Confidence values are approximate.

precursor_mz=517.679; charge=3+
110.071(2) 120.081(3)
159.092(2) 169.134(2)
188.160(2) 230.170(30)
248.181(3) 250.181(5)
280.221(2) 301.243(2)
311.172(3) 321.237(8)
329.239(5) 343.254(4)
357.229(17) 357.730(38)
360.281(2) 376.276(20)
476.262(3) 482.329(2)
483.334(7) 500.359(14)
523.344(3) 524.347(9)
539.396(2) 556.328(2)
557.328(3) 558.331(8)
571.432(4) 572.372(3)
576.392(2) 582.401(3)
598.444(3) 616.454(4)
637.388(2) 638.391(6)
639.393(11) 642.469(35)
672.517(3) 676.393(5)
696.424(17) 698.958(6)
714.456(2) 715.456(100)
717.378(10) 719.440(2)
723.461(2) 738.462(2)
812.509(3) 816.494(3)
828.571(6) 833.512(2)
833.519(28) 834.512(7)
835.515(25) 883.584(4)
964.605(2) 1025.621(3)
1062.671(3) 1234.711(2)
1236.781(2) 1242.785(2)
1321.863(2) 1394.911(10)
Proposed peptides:
- (+229.16)-K(+229.16)LQFSLK(+229.16) [probable, 90%]
Modified residues: a TMT 6/10/11-plex tag on the N-terminus, a TMT 6/10/11-plex tag on K1 and a TMT 6/10/11-plex tag on K7 | Share of listed intensity explained: 14% | Cleavages seen: 5 of 6 | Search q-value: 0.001 | Source protein: Transcription factor BTF3 (BTF3, P20290) | Protein's organism: Homo sapiens | Observed mass: 1550.015 Da | Order not fixed by the main ion series: L2-Q3
Fragment matches: 376.276 y1; 576.392 y3; 723.461 y4; 964.605 y6; 828.571 b3; 1062.671 b5; 833.512 y5-18; 672.517 a2; 120.081 Imm-F; 230.170 whole tag

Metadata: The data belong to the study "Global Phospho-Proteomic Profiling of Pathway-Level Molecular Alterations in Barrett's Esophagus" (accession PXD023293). Species: Homo sapiens. Experimental condition: material: esophageal biopsy; multiplexed: Barrett's esophagus, paired adjacent normal and non-Barrett's control biopsies. Enzyme: trypsin. Mass spectrometer used: Q Exactive HF-X. Fragment peaks have been charge-reduced to 1+ wherever their charge could be determined.